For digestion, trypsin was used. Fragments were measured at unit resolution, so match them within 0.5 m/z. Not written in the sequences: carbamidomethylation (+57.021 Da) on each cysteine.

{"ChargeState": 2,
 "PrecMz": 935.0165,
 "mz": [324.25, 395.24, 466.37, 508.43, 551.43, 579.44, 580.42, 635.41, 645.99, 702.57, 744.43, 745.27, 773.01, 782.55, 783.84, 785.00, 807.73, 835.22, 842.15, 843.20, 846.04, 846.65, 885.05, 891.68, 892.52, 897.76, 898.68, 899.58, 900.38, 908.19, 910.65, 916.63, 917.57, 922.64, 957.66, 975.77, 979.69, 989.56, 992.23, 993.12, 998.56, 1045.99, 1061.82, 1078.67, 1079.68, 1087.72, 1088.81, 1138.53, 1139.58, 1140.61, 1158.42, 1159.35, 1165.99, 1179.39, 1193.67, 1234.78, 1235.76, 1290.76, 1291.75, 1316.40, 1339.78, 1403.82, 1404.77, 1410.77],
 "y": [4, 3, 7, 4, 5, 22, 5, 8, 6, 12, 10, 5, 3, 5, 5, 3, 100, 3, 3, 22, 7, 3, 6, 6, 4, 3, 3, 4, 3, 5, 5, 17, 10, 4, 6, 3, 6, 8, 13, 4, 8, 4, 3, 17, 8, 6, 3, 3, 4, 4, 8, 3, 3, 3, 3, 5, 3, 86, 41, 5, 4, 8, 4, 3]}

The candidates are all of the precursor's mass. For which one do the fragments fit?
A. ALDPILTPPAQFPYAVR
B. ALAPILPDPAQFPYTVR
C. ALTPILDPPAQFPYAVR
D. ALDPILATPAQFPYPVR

B, i.e. ALAPILPDPAQFPYTVR. Counting the matched b and y ions gives 5 for A, 16 for B, 4 for C and 4 for D.

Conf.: secure
Ion assignments: 635.41 = y5, 782.55 = y6 +F, 910.65 = y7 +Q, 1078.67 = y9 +PA, 1193.67 = y10 +D, 1290.76 = y11 +P, 645.99 = y11++, 1403.82 = y12 +L, 702.57 = y12++, 807.73 = y14++ +PI, 843.20 = y15++ +A, 899.58 = y16++ +L, 466.37 = b5, 579.44 = b6 +L, 1087.72 = b11, 1234.78 = b12 +F, 551.43 = a6, 580.42 = b6 M+1, 1079.68 = y9 M+1, 1088.81 = b11 M+1, 1235.76 = b12 M+1, 1291.75 = y11 M+1, 1404.77 = y12 M+1